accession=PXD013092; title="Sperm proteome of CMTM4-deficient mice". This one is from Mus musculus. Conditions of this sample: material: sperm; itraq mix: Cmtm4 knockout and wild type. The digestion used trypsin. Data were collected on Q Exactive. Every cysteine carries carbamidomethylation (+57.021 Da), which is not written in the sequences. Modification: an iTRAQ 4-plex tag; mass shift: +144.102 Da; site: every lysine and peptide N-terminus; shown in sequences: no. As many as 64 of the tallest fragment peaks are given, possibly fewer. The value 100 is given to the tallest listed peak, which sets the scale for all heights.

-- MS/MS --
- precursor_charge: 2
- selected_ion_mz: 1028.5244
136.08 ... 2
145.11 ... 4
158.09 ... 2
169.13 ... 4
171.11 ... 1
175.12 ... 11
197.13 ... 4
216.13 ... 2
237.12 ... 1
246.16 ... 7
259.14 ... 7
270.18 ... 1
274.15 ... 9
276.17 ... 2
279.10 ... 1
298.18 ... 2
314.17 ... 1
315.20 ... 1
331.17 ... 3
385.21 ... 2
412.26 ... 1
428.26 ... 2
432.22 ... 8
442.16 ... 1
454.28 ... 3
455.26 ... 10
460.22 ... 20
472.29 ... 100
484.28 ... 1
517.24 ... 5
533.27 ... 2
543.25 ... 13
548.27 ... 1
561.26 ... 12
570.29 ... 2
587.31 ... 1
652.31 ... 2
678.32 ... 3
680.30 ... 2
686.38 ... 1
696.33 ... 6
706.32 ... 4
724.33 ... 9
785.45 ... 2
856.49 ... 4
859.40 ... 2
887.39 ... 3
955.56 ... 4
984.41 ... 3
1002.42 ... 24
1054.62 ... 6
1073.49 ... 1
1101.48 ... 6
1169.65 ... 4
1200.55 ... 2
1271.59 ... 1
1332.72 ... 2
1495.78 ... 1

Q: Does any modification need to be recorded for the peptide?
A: Negative.

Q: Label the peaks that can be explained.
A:
- y1, 175.12
- y2, 276.17
- y4, 472.29
- y5, 587.31
- y6, 686.38
- y7, 785.45
- y8, 856.49
- y9, 955.56
- y10, 1054.62
- y11, 1169.65
- y12, 1332.72
- y13, 1495.78
- b1, 274.15
- b2, 331.17
- b3, 460.22
- b4, 561.26
- b5, 724.33
- b6, 887.39
- b7, 1002.42
- b8, 1101.48
- b9, 1200.55
- b10, 1271.59
- y1-NH3, 158.09
- y2-NH3, 259.14
- y4-H2O, 454.28
- y4-NH3, 455.26
- y5-NH3, 570.29
- b4-H2O, 543.25
- b5-H2O, 706.32
- b7-H2O, 984.41
- a1, 246.16
- a3, 432.22
- a4, 533.27
- a5, 696.33
- a6, 859.40
- a8, 1073.49
- internal PV-CO, 169.13
- internal VA, 171.11
- internal PV, 197.13
- internal VVA, 270.18
- internal YD, 279.10
- internal PVT, 298.18
- internal DVV, 314.17
- internal DVVA, 385.21
- internal YYD, 442.16
- Y immonium, 136.08
- whole tag, 145.11

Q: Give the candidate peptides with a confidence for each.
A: {"EGETYYDVVAVVDPVTR": 0.99}

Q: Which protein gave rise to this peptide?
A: UDP-glucose:glycoprotein glucosyltransferase 1 (Uggt1, Q6P5E4), residues 982 to 998.